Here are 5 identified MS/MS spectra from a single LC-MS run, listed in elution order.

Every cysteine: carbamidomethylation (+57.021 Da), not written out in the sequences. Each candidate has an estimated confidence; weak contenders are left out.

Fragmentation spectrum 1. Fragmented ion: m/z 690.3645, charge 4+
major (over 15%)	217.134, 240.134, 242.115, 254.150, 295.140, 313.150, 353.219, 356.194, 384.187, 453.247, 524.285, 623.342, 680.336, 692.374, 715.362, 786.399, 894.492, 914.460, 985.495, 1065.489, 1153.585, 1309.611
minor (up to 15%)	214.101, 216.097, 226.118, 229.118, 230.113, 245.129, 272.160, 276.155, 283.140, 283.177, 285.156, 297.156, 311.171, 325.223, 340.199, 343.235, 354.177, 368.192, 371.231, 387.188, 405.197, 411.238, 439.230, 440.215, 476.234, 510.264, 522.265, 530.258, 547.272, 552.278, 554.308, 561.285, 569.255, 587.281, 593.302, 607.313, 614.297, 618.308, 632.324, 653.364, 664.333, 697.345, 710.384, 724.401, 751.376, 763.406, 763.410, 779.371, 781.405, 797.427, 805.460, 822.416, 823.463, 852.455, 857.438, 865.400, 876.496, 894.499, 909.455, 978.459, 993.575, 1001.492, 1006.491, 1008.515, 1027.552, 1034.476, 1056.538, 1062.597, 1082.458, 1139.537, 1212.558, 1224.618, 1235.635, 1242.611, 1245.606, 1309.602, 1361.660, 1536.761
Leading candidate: LASVPAGGAVAVSAAPGSAAPAAGAAPAAAEEK
Conf.: 99%
Mods: none | Theoretical neutral mass: 2757.4297 Da | Mass error: -0.3 ppm
Fragment annotation:
  715.36 y7
  1153.59 y13
  254.15 b3-18
  240.13 int AAP
  914.46 y10
  786.40 y8
  384.19 int PGSAA
  353.22 b4-18
  453.25 int PAGGAV
  242.12 int PGS
  985.50 y11
  313.15 int APGS
  272.16 b3
  276.16 y2
  1062.60 b13-18
  439.23 int PAAGAA
  547.27 y5
  354.18 int PAGGA
  311.17 int AAPA
  1536.76 y18
  476.23 y4
  876.50 b11-18
  226.12 int PAG
  569.26 int PAAAEE
  297.16 int AAPG
  343.24 a4
  440.22 int PAAAE
  724.40 b9
  1056.54 y12
  894.50 b11
  618.31 y6
  371.23 b4
  368.19 int PAAGA
  857.44 y9
  285.16 int GGAV
  805.46 b10-18
  823.46 b10
  387.19 y3-18
  993.58 b12
  1224.62 y14
  405.20 y3
  653.36 b8
  283.14 int PAGG
  230.11 int SAA
  216.10 int GSA
  697.35 y7-18
  1235.64 y30-17^2

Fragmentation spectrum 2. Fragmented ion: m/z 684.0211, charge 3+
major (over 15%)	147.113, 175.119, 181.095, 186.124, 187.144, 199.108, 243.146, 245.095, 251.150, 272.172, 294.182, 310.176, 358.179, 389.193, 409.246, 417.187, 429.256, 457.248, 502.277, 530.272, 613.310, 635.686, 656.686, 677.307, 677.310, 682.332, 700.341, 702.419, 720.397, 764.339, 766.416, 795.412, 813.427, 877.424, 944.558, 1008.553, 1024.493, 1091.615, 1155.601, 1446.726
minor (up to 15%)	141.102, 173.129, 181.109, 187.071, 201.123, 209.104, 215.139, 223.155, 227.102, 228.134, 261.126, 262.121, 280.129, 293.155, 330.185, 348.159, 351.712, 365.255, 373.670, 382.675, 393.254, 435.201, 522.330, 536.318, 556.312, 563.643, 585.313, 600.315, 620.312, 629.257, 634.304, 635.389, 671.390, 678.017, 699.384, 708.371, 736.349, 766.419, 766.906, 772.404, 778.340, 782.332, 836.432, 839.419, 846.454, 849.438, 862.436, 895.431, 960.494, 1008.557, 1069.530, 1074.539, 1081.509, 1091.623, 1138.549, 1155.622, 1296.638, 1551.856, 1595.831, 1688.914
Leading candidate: EPAHLM[Oxidation]SLFGGKPM[Oxidation]IVYK
Conf.: 99%
Mods: oxidation on M6 and oxidation on M14 | Theoretical neutral mass: 2049.0427 Da | Mass error: -0.6 ppm
Fragment annotation:
  310.18 y2
  766.42 y6
  702.42 y6-64
  147.11 y1
  417.19 b4-18
  764.34 b7-18
  530.27 b5-18
  358.18 int PM[Oxidation]I
  677.31 b6-18
  944.56 y9-64
  457.25 int PM[Oxidation]IV
  877.42 b8-18
  1008.55 y9
  243.15 int GGK
  1024.49 b9-18
  199.11 a2
  409.25 y3
  522.33 y4
  895.43 b8
  435.20 b4
  1091.62 y10-64
  1551.86 y14-64
  1155.62 y10
  678.02 precursor-18^3
  1688.91 y15-64
  227.10 b2
  620.31 int PM[Oxidation]IVY
  348.16 b6^2
  634.30 b12-17^2
  382.68 b7-18^2
  1081.51 b10-18
  862.44 b16-17^2
  280.13 b3-18

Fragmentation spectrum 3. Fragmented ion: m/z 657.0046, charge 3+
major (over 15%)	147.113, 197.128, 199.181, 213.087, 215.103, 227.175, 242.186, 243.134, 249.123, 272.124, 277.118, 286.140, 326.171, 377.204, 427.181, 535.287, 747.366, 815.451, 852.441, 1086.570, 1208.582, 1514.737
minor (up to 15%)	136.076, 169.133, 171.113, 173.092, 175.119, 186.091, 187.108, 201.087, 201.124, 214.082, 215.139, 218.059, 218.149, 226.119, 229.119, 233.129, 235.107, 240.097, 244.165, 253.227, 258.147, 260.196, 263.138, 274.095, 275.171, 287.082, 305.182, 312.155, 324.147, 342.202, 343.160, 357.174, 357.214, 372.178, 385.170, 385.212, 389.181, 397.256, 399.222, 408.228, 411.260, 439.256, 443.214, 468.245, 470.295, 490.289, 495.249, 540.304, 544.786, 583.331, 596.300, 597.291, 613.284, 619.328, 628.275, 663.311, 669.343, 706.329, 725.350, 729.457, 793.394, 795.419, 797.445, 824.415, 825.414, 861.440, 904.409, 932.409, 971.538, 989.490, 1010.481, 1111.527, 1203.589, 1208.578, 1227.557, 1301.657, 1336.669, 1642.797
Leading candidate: VDINAPDVGVHGPDWHLK
Conf.: 90%
Mods: none | Theoretical neutral mass: 1967.9854 Da | Mass error: +3.4 ppm
Fragment annotation:
  147.11 y1
  215.10 b2
  852.44 y7
  242.19 y2-18
  989.49 y8
  725.35 b7
  187.11 a2
  583.33 y4
  260.20 y2
  795.42 y6
  824.42 b8
  495.25 y8^2
  397.26 y3
  544.79 y9^2
Apparently also in the isolation window: IIDGVPVEITEK (2+, m/z 656.87): b2 227.18, b3 342.20, y3 377.20, b4 399.22, y4 490.29, y5 619.33, y7 815.45, y9 971.54, y10 1086.57

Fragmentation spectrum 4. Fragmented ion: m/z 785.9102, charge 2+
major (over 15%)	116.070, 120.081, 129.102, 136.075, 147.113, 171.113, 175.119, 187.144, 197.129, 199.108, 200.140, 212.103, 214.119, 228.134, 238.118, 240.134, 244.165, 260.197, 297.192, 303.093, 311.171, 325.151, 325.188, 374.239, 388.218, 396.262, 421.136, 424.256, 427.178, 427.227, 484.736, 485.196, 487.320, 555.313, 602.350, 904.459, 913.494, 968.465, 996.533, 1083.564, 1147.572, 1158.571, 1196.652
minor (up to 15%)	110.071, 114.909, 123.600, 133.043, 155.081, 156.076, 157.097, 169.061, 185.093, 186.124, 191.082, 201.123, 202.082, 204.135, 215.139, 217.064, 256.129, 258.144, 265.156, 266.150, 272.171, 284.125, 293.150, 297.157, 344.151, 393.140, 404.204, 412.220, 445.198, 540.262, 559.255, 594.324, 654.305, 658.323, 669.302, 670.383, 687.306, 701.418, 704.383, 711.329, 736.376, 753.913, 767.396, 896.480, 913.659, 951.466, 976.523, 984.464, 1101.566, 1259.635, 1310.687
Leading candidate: VPNISM[Oxidation]PDVDLNLK
Conf.: 99%
Mods: oxidation on M6 | Theoretical neutral mass: 1569.8072 Da | Mass error: -0.9 ppm
Fragment annotation:
  129.10 y1-18
  913.49 y8
  311.17 b3
  1083.56 y10-64
  325.19 int PNI
  487.32 y4
  147.11 y1
  197.13 b2
  396.26 a4
  1147.57 y10
  260.20 y2
  374.24 y3
  602.35 y5
  1196.65 y11-64
  996.53 y9-64
  424.26 b4
  559.26 int PNISM[Oxidation]
  701.42 y6
  736.38 y13^2
  654.31 int PDVDLN
  1310.69 y12-64
  658.32 b6
  753.91 precursor-64^2
  412.22 int PNIS
  594.32 b6-64
  896.48 y8-17
  951.47 b9-18

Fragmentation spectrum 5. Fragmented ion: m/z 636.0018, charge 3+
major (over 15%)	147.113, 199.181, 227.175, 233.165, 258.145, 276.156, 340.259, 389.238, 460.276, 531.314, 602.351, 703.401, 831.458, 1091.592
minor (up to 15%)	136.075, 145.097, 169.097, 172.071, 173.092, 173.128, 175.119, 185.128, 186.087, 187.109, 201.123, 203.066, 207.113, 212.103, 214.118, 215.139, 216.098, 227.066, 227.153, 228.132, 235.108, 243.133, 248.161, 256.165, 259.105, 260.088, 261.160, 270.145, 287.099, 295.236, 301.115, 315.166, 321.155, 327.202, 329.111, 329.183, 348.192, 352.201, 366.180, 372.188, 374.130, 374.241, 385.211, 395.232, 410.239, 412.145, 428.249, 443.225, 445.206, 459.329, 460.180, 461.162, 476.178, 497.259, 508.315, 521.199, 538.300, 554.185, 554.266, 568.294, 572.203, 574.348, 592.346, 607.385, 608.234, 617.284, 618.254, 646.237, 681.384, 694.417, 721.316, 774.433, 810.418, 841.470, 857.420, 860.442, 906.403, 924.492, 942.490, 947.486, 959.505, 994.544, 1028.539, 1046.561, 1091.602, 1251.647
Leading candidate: LLLFSDGNSQGATAAAIEK
Conf.: 99%
Mods: none | Theoretical neutral mass: 1904.9844 Da | Mass error: -0.4 ppm
Fragment annotation:
  227.18 b2
  199.18 a2
  831.46 y9
  703.40 y7
  531.31 y5
  602.35 y6
  233.17 int LF-28
  258.15 y2-18
  276.16 y2
  389.24 y3
  147.11 y1
  340.26 b3
  460.28 y4
  315.17 int ATAA
  774.43 y8
  216.10 int SQ
  261.16 int LF
  942.49 y10-17
  145.10 int AT-28
  374.13 int SDGN
  173.09 int AT
  287.10 int DGN
  243.13 int IE
  214.12 int AAA
  235.11 int FS
  374.24 int LLF
  203.07 int SD
  348.19 int LFS
  186.09 int QG
  1046.56 y11
  259.11 int GNS
  215.14 int IE-28
  185.13 int AI
  256.17 int AAI
  327.20 int AAAI
  260.09 int SDG
  860.44 b8
  352.20 y7^2
  947.49 b9
  207.11 int FS-28
  172.07 int GN
  959.51 y10
  1028.54 y11-18
  385.21 int AAIE
Apparently also in the isolation window: QDGQFSVLFTK (2+, m/z 635.33): y2 248.16, b3 301.12, y3 395.23, y4 508.32, y5 607.39, y6 694.42

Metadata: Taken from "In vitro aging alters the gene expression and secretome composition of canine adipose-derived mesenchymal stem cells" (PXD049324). The sample was obtained from Canis lupus familiaris. 48 h serum-free DMEM conditioned medium; TCA/deoxycholate precipitation, DTT/IAA, trypsin digestion; EASY-nLC 1200 C18 2 h gradient; Q Exactive Plus DDA top-12. The sample: strain: adipose-derived mesenchymal stem cells; material: secretome (conditioned culture medium); health: healthy donor; medium: serum-free DMEM low glucose, 48 h; extract: TCA/deoxycholate protein precipitation, trypsin digest. Protease: trypsin. The mass spectrometer used for acquisition was Q Exactive Plus.